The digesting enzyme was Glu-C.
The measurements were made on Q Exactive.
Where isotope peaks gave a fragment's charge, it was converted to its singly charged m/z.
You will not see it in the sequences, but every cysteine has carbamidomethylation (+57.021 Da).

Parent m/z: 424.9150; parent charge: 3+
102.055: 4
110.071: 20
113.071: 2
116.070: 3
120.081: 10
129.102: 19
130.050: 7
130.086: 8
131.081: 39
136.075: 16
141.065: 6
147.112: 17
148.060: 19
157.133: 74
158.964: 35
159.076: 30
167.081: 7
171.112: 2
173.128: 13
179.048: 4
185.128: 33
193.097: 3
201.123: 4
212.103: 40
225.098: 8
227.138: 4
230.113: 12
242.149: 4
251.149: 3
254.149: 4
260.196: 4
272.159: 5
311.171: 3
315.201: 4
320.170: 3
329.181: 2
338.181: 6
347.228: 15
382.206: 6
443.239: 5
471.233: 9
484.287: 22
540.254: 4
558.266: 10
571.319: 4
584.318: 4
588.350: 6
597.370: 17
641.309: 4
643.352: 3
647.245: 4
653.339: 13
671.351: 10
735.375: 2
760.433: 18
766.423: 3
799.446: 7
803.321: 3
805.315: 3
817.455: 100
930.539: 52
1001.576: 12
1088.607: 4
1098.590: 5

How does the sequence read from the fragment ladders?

The 3+ precursor ion, m/z 424.9150, has neutral mass 1271.723 Da.

With water plus a proton (19.018) as the starting point, the y ladder from the C-terminus reads:
y1 147.112: +128.094 = K
y2 260.196: +113.084 = L/I
y3 347.228: +87.032 = S
y4 484.287: +137.059 = H
y5 597.370: +113.083 = L/I
y6 760.433: +163.063 = Y
y7 817.455: +57.022 = G
y8 930.539: +113.084 = L/I
y9 1001.576: +71.037 = A
y10 1088.607: +87.031 = S
From the end of the y ladder to the whole peptide (MH+): 184.12 = possibly A + L/I (order not shown)

The b ladder begins at 1.007 (a proton) and is read from the N-terminus:
b2 185.128: +184.121 = possibly A + L/I (order not shown)
b3 272.159: +87.031 = S

Combined: [gap 184.121]SALGYLHSLK. These steps give only the mass of each gap. Mass does not tell L from I, so L stands for either.

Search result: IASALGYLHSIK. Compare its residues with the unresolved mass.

184.121 = IA (calculated 184.121)
Its calculated mass is 1271.724 Da, and the precursor gives 1271.723.

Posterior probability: 0.99
Peak assignments: 147.112 y1 | 260.196 y2 | 347.228 y3 | 484.287 y4 | 597.370 y5 | 760.433 y6 | 817.455 y7 | 930.539 y8 | 1001.576 y9 | 1088.607 y10 | 185.128 b2 | 272.159 b3 | 129.102 y1-18 | 130.086 y1-17 | 799.446 y7-18 | 571.319 y11-18^2 | 254.149 b3-18 | 157.133 a2 | 131.081 internal AS-28 | 141.065 internal AS-18 | 159.076 internal AS | 171.112 internal LG | 173.128 internal SI-28 | 201.123 internal SI | 212.103 internal ASA-18 | 225.098 internal HS | 230.113 internal ASA | 242.149 internal ALG | 251.149 internal LH | 320.170 internal LHS-18 | 329.181 internal SALG | 338.181 internal LHS | 471.233 internal GYLH | 110.071 Imm-H | 136.075 Imm-Y